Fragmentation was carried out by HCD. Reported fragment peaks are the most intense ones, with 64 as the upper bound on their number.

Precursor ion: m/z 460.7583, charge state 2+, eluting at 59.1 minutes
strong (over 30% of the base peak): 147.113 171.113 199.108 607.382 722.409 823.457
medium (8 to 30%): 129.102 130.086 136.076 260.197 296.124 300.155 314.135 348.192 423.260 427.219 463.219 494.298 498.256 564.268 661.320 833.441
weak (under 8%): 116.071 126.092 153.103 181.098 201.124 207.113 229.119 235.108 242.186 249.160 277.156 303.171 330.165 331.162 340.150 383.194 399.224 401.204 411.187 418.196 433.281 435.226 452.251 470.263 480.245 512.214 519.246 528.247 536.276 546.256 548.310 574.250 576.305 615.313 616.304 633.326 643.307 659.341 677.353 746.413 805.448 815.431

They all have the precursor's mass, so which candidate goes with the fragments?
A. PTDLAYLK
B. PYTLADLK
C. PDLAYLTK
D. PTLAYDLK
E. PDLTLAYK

Answer: A, PTDLAYLK.

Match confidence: 99%
Assignments:
y7: 823.457
y6: 722.409
a2: 171.113
y5: 607.382
y1: 147.113
b2: 199.108
b3: 314.135
y2: 260.197
y1-H2O: 129.102
y1-NH3: 130.086
y3: 423.260
y4: 494.298
b5: 498.256
internal DLA: 300.155
internal DLAY: 463.219
b6: 661.320
b3-H2O: 296.124
immonium Y: 136.076
b4: 427.219
internal LAY: 348.192
internal TDLA: 401.204
y7-H2O: 805.448
a4: 399.224
y2-H2O: 242.186
a6: 633.326
b6-H2O: 643.307
b2-H2O: 181.098
a5: 470.263
internal AY: 235.108
internal DL: 229.119
internal TDL: 330.165
b5-H2O: 480.245
internal YL-CO: 249.160
internal DL-CO: 201.124
internal AY-CO: 207.113
internal YL: 277.156